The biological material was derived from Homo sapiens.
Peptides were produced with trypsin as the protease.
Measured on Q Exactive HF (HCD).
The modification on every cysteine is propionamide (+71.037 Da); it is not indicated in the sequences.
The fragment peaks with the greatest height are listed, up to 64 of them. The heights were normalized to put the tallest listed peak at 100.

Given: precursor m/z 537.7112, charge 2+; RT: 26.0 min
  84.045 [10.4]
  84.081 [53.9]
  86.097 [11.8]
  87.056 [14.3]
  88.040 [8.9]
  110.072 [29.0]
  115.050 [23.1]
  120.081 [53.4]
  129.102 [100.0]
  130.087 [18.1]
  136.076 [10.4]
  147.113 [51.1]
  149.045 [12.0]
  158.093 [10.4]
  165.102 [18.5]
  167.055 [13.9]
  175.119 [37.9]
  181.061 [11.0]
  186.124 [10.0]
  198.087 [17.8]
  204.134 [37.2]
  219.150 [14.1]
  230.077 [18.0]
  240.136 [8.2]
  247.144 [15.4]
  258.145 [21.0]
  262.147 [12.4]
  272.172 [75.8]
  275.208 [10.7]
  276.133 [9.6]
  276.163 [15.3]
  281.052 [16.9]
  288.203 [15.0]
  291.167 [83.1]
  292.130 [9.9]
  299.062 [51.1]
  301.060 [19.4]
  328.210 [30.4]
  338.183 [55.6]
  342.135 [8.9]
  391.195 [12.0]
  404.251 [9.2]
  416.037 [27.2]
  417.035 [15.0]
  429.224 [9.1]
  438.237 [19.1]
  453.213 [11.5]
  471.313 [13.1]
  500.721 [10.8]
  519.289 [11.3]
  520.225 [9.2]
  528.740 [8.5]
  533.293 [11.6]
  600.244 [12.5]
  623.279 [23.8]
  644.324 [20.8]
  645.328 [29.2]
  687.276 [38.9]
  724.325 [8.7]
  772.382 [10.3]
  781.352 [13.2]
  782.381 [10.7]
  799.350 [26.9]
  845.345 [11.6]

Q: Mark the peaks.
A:
m/z 175.119: y(1)
m/z 338.183: y(2)
m/z 453.213: y(3)
m/z 600.244: y(4)
m/z 687.276: y(5)
m/z 845.345: y(7)
m/z 115.050: b(2)
m/z 230.077: b(3)
m/z 158.093: y(1)-NH3
m/z 623.279: y(5)-CH4SO
m/z 724.325: y(6)-CH4SO
m/z 781.352: y(7)-CH4SO
m/z 87.056: a(2)
m/z 88.040: immonium D
m/z 136.076: immonium Y

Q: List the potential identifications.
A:
* GGDGTSM[Oxidation]DYR (0.99)